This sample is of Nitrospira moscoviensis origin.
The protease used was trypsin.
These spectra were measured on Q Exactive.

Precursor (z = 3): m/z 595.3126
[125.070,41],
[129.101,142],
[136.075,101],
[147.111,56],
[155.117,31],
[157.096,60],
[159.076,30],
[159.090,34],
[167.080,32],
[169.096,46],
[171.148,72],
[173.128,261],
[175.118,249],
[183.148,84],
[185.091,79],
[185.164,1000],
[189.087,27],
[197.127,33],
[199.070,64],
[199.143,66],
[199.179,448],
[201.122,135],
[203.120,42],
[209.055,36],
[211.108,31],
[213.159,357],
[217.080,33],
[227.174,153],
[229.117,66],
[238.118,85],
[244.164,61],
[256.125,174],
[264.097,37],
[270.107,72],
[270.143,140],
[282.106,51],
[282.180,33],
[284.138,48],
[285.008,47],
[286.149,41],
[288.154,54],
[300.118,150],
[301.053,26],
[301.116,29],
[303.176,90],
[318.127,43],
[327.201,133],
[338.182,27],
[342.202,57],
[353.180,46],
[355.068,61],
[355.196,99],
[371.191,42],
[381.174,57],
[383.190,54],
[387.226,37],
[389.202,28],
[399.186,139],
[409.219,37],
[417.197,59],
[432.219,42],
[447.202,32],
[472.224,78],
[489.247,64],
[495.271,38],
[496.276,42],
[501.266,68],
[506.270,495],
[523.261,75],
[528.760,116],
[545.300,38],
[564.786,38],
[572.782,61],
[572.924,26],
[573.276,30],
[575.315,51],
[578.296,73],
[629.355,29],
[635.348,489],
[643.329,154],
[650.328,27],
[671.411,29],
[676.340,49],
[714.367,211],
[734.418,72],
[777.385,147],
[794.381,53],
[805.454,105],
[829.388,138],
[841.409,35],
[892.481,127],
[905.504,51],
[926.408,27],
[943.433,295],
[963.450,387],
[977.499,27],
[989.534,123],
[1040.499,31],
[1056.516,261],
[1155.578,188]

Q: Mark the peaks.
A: y_1+ (175.12) | y_2+ (338.18) | y_3+ (409.22) | y_4+ (506.27) | y_5+ (643.33) | y_6+ (714.37) | y_7+ (829.39) | y_8+ (943.43) | y_8++ (472.22) | y_9+ (1056.52) | y_9++ (528.76) | y_10+ (1155.58) | y_10++ (578.30) | b_2+ (213.16) | b_3+ (342.20) | b_6+ (629.36) | y_4-NH3+ (489.25) | y_8-NH3+ (926.41) | y_14-H2O++ (777.39) | a_2+ (185.16) | internal-STV-H2O (270.14) | internal-STV (288.15) | internal-EST-H2O (300.12) | internal-EST (318.13) | internal-VLN (327.20) | internal-VEST (417.20) | imm(Y) (136.08)

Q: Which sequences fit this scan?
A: LVESTVVLNDAHPAYR (confidence 0.99)
Looks chimeric with: LIADTMIEQR/2 at m/z 595.31, with b_2+ (227.17) | y_2+ (303.18) | y_3+ (432.22) | y_4+ (545.30) | y_5+ (676.34) | y_8+ (963.45)